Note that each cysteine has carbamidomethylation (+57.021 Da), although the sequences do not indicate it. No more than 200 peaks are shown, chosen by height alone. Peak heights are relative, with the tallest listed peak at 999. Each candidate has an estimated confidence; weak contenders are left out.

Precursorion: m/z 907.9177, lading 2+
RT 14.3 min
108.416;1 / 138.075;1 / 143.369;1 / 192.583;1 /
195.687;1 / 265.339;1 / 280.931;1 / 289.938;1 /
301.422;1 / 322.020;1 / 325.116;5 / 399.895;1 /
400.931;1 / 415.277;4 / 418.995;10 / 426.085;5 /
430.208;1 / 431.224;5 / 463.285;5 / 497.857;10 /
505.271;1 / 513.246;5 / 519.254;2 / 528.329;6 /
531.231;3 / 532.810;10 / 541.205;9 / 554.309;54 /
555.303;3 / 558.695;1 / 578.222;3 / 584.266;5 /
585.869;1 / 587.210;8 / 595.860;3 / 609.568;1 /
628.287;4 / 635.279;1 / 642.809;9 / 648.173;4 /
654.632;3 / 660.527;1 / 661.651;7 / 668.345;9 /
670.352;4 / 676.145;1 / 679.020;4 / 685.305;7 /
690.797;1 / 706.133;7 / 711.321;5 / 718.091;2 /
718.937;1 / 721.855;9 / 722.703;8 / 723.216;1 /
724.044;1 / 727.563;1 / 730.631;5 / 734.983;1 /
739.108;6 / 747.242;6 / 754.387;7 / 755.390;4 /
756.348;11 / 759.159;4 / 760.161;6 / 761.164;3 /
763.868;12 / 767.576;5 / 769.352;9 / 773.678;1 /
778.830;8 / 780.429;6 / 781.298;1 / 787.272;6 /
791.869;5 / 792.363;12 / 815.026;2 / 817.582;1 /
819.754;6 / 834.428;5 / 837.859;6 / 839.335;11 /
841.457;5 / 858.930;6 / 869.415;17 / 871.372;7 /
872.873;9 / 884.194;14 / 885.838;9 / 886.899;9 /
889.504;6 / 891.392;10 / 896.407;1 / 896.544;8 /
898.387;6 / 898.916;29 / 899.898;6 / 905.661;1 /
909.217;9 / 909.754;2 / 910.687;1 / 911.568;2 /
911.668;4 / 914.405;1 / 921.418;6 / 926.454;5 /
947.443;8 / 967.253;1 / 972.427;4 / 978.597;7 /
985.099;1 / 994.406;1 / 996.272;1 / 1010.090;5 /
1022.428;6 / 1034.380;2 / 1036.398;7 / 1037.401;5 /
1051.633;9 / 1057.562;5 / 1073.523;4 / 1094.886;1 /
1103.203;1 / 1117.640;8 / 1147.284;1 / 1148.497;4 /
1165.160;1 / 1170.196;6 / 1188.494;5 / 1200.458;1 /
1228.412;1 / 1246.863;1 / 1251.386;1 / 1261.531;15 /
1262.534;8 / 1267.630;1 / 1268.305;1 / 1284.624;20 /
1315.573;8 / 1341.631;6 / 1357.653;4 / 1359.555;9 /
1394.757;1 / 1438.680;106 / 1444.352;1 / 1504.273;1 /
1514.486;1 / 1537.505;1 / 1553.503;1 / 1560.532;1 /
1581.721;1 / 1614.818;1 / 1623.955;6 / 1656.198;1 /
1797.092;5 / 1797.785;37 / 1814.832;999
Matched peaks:
1814.832 precursor
1438.680 y15
554.309 y5
898.916 precursor-18^2+
1284.624 y13
869.415 y8
1261.531 b14
642.809 y13^2+
668.345 y6
1262.534 b14 iso1
685.305 b8
871.372 b10-18
1341.631 y14
711.321 y15-17^2+
791.869 y17^2+
926.454 y9
628.287 b7
1073.523 y10
531.231 b6
Candidate: MTGSPGPGGFGNSNPPANR
Estimated confidence: 0.60
Measured neutral mass: 1813.821 Da

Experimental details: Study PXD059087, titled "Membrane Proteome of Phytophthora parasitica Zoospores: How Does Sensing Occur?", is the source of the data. The biological source of the sample is Phytophthora nicotianae. The sample: material: zoospore flagella membrane fraction; time: zoospore stage; medium: V8 liquid medium, then 2% water agar for 7 days, zoospores released in water; extract: membrane-enriched (Mem-PER), SDS-PAGE gel band in-gel tryptic digest. Proteolysis was carried out with trypsin. Acquired on timsTOF Pro.